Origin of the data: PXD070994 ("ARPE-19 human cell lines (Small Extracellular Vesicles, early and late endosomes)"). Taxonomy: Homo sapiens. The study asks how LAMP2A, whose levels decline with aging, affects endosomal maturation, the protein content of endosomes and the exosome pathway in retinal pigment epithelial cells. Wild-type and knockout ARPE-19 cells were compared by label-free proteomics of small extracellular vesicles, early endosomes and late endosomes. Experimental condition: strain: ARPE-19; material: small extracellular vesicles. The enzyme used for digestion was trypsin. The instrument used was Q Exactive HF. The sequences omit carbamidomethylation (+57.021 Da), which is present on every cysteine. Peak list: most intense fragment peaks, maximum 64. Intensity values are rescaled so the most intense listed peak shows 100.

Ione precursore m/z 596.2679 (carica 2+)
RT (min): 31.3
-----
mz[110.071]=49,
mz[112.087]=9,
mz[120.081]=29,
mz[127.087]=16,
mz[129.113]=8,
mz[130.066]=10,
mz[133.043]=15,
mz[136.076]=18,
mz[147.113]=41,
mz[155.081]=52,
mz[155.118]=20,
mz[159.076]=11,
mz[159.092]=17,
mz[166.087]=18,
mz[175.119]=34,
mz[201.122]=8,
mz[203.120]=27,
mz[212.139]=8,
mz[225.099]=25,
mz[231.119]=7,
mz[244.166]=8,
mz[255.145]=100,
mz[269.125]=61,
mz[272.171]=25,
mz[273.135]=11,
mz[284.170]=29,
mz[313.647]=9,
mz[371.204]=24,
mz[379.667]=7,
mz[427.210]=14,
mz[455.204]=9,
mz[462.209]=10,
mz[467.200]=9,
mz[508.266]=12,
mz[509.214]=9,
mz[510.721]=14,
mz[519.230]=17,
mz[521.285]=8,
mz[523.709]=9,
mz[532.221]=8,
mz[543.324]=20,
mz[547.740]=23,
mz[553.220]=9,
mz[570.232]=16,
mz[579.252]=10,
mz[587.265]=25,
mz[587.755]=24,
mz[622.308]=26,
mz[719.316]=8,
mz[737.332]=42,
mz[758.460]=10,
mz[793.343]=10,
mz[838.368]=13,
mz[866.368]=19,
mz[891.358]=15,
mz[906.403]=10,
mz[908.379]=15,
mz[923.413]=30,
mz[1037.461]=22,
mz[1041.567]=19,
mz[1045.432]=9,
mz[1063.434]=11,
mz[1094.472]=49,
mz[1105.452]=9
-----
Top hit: PGNWDNHSHK (confident)
PTMs: none
Formula: C51H70N18O16
Theoretical neutral mass: 1190.5217 Da
Error: -0.4 ppm
Bonds covered: 9 of 9
Organism: Homo sapiens
Measured neutral mass: 1190.521 Da
Stretches of unproven order: none
Identified fragments: 269.125 b3; 155.081 b2; 110.071 Imm-H; 1094.472 y9; 737.332 y6; 147.113 y1; 923.413 y7; 284.170 y2; 622.308 y5; 225.099 internal HS; 587.265 precursor-H2O(2+); 587.755 precursor-NH3(2+); 371.204 y3; 547.740 y9(2+); 1037.461 y8; 519.230 y8(2+); 159.092 Imm-W; 127.087 a2; 570.232 b5; 908.379 b8; 510.721 y8-NH3(2+); 427.210 a4; 508.266 y4; 462.209 y7(2+); 906.403 y7-NH3; 455.204 b4; 1045.432 b9; 553.220 internal WDNH; 719.316 y6-H2O